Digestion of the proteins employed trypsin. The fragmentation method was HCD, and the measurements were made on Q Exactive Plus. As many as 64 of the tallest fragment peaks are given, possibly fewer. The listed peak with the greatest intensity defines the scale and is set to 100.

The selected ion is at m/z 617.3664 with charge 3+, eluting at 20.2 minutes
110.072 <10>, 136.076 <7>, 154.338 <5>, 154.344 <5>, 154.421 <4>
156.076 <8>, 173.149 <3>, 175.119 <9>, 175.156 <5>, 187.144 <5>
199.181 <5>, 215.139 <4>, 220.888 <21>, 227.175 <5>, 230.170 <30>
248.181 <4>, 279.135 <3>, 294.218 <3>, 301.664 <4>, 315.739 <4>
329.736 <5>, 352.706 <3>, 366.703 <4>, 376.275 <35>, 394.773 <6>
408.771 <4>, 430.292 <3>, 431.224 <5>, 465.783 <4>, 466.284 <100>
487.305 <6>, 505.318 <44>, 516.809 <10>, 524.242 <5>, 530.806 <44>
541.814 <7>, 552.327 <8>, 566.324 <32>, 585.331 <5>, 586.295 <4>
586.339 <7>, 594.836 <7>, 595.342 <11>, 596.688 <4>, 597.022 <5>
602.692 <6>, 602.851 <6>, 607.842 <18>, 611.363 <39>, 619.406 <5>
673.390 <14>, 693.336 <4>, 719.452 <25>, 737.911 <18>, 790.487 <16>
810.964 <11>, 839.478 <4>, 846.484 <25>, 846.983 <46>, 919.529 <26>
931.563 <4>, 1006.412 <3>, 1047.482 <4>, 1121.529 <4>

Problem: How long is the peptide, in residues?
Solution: It contains 11 residues.

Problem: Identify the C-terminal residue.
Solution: The residue is lysine (K).

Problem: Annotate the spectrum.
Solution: 376.275: y1, 505.318: y2, 719.452: y4, 790.487: y5, 919.529: y6, 294.218: b1++, 329.736: b2++, 408.771: b4++, 931.563: b5, 466.284: b5++, 530.806: b6++, 566.324: b7++, 673.390: b9++, 737.911: b10++, 487.305: y2-H2O, 607.842: b8-H2O++, 611.363: prec-H2O+++, 187.144: int(TI-CO), 215.139: int(TI), 230.170: intact tag

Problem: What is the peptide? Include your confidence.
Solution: {"[+229.1629]-K[+229.1629]AGTDEATIEK[+229.1629]": "99%"}

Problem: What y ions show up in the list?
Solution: y1, y2, y4, y5 and y6.